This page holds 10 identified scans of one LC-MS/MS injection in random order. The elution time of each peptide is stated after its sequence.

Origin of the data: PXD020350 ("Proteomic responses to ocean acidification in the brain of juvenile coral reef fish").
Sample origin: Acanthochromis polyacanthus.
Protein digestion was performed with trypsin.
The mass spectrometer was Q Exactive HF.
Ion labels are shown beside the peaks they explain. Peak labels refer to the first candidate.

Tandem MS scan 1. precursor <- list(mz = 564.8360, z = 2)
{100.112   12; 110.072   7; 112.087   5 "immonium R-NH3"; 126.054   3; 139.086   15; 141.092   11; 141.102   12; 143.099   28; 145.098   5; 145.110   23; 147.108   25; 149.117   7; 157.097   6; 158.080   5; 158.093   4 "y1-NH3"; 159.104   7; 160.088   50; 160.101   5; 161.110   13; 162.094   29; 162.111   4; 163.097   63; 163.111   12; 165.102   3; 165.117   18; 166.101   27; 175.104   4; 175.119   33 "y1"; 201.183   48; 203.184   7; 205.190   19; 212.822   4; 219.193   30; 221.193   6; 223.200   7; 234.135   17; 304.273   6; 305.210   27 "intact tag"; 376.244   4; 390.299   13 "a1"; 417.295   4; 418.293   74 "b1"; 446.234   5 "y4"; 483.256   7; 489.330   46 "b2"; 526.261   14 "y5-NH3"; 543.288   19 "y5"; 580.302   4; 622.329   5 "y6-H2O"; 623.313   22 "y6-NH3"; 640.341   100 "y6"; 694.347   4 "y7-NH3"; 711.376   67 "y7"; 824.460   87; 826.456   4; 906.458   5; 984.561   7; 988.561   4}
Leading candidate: [iTRAQ8plex]-LAPPPSSR (confidence 99%)
Recorded at 12.6 min

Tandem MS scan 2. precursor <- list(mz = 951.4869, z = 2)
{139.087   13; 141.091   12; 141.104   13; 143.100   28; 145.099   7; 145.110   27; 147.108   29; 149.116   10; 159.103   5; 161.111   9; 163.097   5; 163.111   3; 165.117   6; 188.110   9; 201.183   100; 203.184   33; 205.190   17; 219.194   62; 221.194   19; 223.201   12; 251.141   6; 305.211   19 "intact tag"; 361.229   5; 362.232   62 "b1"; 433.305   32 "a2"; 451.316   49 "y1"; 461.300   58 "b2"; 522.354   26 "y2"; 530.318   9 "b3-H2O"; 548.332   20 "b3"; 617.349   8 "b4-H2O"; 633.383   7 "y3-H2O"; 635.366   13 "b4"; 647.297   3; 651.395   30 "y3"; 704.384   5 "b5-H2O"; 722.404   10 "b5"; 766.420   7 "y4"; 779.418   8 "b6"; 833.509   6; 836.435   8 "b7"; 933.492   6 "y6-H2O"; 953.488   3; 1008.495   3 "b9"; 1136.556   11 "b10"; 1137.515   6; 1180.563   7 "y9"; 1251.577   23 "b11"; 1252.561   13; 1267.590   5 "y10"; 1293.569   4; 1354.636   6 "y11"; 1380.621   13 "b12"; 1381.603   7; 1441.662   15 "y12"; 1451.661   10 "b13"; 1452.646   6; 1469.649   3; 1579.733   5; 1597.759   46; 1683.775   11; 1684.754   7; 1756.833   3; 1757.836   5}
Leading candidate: [iTRAQ8plex]-GVSSSGGDGQDEAK[iTRAQ8plex] (confidence 99%)
Recorded at 10.0 min

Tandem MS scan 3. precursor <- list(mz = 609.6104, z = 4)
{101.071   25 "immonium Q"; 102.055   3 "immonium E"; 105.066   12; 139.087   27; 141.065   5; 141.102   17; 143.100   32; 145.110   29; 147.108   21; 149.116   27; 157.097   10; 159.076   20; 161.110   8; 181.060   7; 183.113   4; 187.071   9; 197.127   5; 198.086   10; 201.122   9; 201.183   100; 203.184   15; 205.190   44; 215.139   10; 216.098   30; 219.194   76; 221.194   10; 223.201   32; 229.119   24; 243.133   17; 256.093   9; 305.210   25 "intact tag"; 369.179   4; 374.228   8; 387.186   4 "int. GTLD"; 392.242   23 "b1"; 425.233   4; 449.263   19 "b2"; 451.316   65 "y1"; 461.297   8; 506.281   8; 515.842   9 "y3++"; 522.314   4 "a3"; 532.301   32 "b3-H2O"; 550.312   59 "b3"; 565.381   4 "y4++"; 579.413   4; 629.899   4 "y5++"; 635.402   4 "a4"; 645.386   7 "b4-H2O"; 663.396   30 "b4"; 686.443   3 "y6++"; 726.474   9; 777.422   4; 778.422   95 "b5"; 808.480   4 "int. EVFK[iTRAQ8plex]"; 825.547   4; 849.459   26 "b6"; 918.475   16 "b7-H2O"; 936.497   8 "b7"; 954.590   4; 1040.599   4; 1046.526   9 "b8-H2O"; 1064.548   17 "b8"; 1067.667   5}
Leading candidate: [iTRAQ8plex]-SGTLDASQLEVFK[iTRAQ8plex]K[iTRAQ8plex] (confidence 99%)
Recorded at 25.5 min

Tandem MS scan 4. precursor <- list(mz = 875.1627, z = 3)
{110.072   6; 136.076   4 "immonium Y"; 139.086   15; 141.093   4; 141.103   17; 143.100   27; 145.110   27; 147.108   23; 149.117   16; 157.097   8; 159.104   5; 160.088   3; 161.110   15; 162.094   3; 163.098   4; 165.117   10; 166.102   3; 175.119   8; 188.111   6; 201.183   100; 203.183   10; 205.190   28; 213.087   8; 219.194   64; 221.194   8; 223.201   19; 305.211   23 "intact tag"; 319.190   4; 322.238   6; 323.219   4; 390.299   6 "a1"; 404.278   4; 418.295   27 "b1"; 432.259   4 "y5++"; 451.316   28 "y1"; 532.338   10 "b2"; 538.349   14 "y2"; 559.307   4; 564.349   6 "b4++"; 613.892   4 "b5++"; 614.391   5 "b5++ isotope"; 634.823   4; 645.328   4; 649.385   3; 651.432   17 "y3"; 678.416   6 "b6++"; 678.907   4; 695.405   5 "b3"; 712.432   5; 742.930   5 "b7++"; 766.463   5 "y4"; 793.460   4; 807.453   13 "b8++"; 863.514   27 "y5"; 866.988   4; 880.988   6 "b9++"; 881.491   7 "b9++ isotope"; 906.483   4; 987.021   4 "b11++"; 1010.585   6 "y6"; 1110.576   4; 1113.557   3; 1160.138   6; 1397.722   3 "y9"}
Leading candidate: [iTRAQ8plex]-LNYK[iTRAQ8plex]VEEEFPDLSK[iTRAQ8plex] (confidence 99%)
Recorded at 28.9 min

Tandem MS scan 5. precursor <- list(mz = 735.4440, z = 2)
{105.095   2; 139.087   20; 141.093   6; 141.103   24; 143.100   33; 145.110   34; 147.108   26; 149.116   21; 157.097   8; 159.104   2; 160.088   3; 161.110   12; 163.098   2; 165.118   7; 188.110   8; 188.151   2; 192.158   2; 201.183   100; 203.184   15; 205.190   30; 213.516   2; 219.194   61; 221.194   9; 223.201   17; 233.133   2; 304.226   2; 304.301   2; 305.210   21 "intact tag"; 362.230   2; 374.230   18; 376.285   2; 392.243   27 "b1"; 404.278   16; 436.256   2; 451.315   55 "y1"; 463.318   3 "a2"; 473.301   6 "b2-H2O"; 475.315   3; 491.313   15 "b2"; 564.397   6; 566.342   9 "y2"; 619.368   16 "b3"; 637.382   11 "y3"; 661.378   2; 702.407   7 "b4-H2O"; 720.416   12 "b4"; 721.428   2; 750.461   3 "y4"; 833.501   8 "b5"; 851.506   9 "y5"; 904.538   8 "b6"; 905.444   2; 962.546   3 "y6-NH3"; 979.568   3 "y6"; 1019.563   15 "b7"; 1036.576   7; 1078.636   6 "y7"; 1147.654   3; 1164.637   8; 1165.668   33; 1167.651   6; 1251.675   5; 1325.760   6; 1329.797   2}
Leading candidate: [iTRAQ8plex]-SVQTLADK[iTRAQ8plex] (confidence 99%)
Recorded at 16.9 min

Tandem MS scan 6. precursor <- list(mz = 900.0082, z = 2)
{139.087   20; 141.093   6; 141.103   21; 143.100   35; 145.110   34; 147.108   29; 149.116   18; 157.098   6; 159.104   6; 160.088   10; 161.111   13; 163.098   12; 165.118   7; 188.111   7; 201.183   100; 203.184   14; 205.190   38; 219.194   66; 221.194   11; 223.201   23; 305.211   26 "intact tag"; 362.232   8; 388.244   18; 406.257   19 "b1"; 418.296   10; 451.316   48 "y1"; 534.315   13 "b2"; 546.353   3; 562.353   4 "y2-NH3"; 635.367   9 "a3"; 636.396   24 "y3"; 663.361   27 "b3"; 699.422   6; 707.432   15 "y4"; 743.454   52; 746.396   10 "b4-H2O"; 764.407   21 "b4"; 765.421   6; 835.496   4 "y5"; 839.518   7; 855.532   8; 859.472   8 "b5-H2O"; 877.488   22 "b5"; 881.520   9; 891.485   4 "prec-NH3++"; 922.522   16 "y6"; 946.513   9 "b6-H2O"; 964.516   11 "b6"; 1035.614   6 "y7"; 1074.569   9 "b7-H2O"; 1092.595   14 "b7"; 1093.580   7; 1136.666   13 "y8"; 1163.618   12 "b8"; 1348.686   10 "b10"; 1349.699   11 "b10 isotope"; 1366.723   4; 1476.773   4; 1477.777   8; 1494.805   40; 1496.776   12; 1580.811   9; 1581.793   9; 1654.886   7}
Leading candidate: [iTRAQ8plex]-TQETLSQAGQK[iTRAQ8plex] (confidence 99%)
Recorded at 13.9 min

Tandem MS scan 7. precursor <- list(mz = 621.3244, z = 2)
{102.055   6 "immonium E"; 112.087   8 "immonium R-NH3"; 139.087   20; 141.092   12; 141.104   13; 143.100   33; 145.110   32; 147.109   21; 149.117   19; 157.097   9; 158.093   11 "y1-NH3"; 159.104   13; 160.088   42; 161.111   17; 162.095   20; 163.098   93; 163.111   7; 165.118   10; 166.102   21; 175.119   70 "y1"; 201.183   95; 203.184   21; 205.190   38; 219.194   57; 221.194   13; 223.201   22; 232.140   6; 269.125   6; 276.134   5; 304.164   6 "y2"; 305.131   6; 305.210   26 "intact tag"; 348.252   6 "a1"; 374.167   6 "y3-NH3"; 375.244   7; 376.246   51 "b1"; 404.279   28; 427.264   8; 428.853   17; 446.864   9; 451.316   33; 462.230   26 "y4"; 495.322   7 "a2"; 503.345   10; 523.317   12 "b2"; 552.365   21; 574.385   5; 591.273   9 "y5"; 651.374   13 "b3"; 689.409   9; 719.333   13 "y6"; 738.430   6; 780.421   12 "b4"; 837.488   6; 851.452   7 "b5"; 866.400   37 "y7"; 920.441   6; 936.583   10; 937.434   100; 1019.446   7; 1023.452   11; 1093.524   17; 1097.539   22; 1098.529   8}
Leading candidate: [iTRAQ8plex]-AFQEASER (confidence 99%)
Recorded at 12.5 min

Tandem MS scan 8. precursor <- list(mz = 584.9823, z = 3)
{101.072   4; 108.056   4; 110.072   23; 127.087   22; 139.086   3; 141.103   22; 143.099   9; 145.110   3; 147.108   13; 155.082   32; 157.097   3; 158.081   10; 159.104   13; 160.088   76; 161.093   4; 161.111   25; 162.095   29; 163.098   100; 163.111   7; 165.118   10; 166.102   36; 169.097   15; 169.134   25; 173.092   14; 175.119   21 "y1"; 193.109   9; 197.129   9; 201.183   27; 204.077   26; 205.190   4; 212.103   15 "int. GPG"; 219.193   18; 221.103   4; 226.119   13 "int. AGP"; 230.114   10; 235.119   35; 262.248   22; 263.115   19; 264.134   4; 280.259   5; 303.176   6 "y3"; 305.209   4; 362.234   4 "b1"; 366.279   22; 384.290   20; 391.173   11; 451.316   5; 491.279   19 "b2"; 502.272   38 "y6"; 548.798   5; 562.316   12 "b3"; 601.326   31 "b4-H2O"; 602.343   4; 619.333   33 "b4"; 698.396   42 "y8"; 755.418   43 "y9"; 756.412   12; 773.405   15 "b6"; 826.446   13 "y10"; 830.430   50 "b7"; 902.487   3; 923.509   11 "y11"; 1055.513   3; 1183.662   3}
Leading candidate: [iTRAQ8plex]-GEAGPGGPAGPVGAAGAR (confidence 99%)
Recorded at 14.6 min

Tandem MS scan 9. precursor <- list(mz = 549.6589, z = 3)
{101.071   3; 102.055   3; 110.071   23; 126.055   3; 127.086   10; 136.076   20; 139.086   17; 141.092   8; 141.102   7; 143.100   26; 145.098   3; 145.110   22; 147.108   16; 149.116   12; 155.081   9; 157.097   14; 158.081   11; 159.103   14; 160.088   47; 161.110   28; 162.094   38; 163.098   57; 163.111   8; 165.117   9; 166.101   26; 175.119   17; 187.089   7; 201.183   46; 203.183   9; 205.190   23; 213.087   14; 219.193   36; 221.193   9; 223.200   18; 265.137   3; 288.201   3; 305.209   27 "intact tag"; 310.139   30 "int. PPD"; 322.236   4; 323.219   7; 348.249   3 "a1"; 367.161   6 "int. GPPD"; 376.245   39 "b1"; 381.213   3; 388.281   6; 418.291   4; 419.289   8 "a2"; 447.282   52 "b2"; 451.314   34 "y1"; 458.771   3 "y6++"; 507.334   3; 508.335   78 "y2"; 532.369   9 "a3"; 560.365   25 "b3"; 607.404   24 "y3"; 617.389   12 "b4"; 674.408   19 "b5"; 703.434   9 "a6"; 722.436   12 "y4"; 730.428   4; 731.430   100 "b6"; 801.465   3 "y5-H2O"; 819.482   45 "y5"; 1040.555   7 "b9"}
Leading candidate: [iTRAQ8plex]-AALGGGPPDVGK[iTRAQ8plex] (confidence 99%)
Recorded at 18.2 min

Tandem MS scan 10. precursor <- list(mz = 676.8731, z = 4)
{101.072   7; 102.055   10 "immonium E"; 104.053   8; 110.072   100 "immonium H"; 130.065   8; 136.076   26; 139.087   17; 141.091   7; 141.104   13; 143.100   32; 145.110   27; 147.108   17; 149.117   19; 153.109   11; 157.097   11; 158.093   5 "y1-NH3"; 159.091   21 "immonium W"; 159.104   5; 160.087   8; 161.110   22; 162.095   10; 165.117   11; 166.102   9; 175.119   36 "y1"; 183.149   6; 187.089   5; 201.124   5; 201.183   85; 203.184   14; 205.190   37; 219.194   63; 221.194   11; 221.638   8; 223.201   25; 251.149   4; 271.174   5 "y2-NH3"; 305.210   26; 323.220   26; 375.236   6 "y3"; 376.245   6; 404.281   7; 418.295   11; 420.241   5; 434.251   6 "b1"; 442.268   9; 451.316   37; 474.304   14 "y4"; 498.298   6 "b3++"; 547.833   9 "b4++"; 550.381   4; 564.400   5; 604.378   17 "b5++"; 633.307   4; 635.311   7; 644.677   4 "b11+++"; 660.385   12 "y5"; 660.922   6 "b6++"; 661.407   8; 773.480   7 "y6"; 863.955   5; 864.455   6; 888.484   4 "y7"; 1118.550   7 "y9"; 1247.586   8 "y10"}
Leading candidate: [iTRAQ8plex]-EK[iTRAQ8plex]EVLLHEDDDLWVSLR (confidence 99%)
Recorded at 30.2 min